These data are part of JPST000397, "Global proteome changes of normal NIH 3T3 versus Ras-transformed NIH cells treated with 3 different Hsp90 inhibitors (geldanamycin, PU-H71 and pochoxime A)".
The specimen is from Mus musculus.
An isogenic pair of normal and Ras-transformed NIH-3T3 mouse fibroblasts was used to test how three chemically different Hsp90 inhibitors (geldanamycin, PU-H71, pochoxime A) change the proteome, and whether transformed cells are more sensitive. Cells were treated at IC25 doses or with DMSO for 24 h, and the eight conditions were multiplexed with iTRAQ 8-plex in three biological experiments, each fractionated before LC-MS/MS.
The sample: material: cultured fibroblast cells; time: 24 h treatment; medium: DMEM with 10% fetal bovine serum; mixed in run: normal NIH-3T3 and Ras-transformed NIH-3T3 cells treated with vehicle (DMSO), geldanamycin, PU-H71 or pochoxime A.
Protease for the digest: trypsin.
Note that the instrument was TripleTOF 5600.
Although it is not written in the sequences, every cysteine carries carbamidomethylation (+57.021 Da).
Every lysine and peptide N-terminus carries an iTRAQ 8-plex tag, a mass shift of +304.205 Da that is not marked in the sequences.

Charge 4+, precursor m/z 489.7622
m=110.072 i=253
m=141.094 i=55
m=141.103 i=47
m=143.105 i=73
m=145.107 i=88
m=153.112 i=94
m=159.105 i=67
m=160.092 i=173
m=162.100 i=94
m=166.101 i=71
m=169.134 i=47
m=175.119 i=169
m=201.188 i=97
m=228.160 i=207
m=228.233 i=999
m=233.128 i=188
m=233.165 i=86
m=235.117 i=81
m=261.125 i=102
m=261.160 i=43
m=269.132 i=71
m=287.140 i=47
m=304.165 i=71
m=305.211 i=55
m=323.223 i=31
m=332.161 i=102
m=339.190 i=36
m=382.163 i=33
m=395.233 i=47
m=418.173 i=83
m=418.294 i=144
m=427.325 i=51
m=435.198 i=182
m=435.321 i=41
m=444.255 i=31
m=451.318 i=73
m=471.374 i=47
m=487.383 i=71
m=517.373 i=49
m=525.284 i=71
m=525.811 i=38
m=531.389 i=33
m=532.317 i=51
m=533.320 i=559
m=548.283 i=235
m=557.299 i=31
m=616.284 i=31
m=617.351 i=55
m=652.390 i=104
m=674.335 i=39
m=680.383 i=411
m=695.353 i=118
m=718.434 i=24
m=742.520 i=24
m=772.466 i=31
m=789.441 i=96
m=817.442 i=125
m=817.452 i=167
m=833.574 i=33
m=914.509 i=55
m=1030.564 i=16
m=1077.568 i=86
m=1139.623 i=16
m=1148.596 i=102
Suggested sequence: LDFHPYAIFLMER
Conf.: 0.99
Not ruled out: none
Formula: C86[13C]7H138N21[15N]O22S | Precursor mass error: -4.3 ppm | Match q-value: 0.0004 | Protein: Prostacyclin synthase (Ptgis, O35074) | Order taken from the database: none
Annotation: imm H 110.07, y1+ 175.12, internal PY-CO 233.13, internal IF-CO 233.17, internal HP 235.12, internal PY 261.13, internal IF 261.16, y2-NH3+ 287.14, y2+ 304.17, tag ion 305.21, internal PYA 332.16, y3-NH3+ 418.17, b1+ 418.29, y3+ 435.20, b2+ 533.32, y4+ 548.28, a3+ 652.39, b3+ 680.38, y5+ 695.35, b4+ 817.45, b5+ 914.51, b6+ 1077.57, b7+ 1148.60